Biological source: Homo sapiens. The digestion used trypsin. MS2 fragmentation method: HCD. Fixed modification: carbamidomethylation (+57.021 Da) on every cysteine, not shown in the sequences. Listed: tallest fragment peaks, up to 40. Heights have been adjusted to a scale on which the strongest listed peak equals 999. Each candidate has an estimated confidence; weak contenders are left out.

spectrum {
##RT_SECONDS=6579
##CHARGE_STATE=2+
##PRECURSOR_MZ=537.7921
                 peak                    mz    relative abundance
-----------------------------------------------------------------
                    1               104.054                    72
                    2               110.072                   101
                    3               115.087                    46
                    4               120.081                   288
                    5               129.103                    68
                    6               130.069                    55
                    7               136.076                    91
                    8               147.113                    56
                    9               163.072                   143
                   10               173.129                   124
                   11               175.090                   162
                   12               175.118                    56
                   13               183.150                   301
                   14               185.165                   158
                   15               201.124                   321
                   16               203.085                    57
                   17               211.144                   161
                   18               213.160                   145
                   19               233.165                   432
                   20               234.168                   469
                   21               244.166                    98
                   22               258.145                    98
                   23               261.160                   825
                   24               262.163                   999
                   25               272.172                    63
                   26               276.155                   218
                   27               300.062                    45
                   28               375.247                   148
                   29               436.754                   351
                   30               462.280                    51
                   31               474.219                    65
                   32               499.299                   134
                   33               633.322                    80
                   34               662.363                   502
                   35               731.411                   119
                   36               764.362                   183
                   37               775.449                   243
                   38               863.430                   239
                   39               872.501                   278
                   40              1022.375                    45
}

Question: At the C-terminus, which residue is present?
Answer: R (arginine).

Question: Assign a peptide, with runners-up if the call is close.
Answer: MAPLYNLPR
ID confidence: 99%
Competing matches: nothing close

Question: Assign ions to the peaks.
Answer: 662.363 is y5+; 436.754 is y7++; 872.501 is y7+; 775.449 is y6+; 175.090 is a2+; 499.299 is y4+; 136.076 is immonium Y; 104.054 is immonium M; 272.172 is y2+; 203.085 is b2+; 175.118 is y1+

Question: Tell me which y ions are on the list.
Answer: y1, y2, y4, y5, y6 and y7.

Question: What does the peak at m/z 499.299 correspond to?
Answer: Peak m/z 499.299 -> y4+: the last 4 residues (NLPR), charge 1+.